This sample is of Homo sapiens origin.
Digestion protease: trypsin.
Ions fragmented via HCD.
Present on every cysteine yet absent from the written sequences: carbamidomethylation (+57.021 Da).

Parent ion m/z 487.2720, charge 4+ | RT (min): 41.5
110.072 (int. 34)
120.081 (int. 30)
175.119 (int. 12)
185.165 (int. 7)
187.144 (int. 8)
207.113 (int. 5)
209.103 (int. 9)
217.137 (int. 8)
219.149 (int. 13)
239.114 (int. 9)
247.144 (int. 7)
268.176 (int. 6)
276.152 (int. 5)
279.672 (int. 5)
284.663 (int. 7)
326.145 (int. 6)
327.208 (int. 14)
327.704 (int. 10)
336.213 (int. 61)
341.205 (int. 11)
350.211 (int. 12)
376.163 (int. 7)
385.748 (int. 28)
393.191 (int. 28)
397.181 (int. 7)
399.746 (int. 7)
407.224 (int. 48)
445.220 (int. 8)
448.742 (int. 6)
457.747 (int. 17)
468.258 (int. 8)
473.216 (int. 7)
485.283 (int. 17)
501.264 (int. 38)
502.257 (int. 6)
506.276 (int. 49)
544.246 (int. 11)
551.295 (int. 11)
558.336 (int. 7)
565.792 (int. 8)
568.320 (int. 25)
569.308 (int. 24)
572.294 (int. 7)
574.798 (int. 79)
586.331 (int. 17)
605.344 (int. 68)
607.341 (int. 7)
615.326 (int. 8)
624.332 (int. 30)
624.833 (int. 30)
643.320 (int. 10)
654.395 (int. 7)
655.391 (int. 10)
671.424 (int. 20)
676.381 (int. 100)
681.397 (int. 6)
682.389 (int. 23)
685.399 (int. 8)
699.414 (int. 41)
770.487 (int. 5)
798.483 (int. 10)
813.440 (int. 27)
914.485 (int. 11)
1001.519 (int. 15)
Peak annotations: [(175.119, "y1 +R"), (393.191, "y3 +SM"), (506.276, "y4 +I"), (605.344, "y5 +V"), (676.381, "y6 +A"), (813.440, "y7 +H"), (407.224, "y7++"), (914.485, "y8 +T"), (457.747, "y8++"), (1001.519, "y9 +S"), (501.264, "y9++"), (574.798, "y10++ +F"), (624.332, "y11++ +V"), (485.283, "b4"), (586.331, "b5 +T"), (699.414, "b6 +L"), (350.211, "b6++"), (798.483, "b7 +V"), (399.746, "b7++"), (376.163, "y3-NH3"), (448.742, "y8-H2O++"), (565.792, "y10-H2O++"), (615.326, "y11-H2O++"), (268.176, "b2-NH3"), (468.258, "b4-NH3"), (568.320, "b5-H2O"), (569.308, "b5-NH3"), (284.663, "b5-H2O++"), (681.397, "b6-H2O"), (682.389, "b6-NH3"), (341.205, "b6-H2O++"), (558.336, "a5"), (671.424, "a6"), (770.487, "a7"), (209.103, "int. HA"), (219.149, "int. VF-CO"), (239.114, "int. TH"), (247.144, "int. VF"), (326.145, "int. STH"), (397.181, "int. STHA"), (473.216, "int. FSTH"), (110.072, "immonium H"), (120.081, "immonium F"), (624.833, "y11++ iso1")]
Putative peptide: KRAETLVFSTHAVISMR
Posterior probability: 99%
Modified residues: none; Elemental formula: C85H144N26O24S; Precursor mass error: +1.1 ppm; Intensity explained: 80%; Bonds covered: 12 of 16; Source protein: G protein-activated inward rectifier potassium channel 2 (KCNJ6, P48051); Location: 198-214; Species: Homo sapiens; Neutral mass: 1945.059 Da; Stretches of unproven order: K1-E4, S15-M16